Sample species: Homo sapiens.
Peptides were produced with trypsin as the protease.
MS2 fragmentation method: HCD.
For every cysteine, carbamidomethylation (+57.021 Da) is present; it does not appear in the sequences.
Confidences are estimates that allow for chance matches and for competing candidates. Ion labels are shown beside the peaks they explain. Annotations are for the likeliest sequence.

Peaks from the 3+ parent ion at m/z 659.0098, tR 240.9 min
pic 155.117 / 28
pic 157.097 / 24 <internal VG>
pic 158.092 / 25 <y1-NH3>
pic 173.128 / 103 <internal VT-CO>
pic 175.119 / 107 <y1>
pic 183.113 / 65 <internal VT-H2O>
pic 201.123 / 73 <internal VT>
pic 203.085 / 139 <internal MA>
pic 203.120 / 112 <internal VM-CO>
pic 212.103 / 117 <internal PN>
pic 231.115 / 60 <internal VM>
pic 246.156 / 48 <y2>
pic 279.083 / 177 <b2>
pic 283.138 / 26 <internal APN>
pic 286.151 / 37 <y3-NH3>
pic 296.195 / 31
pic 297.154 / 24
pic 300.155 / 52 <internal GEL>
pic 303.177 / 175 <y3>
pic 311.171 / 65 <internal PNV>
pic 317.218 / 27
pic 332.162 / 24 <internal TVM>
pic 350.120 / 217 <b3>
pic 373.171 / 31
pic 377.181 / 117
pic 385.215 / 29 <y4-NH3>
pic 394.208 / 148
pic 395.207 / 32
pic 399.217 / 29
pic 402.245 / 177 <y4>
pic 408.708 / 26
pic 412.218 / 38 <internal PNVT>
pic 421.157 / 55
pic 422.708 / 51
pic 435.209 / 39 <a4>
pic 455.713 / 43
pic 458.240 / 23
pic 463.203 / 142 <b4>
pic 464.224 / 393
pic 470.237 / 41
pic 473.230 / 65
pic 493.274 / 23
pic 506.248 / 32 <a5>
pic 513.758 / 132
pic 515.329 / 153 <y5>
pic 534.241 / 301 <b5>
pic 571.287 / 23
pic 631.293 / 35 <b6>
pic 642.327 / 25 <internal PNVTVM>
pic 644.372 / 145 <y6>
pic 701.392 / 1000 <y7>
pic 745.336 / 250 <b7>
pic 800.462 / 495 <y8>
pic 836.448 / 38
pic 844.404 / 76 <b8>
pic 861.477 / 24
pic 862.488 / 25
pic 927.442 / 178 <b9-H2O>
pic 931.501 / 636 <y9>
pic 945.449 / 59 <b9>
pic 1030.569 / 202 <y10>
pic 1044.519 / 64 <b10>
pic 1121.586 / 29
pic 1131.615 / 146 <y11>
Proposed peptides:
  M(+15.99)MAIAPNVTVMVGELVGAR - 75%
  MM(+15.99)AIAPNVTVMVGELVGAR - 25%
The peaks do not settle the modification site.
Measured neutral mass: 1974.008 Da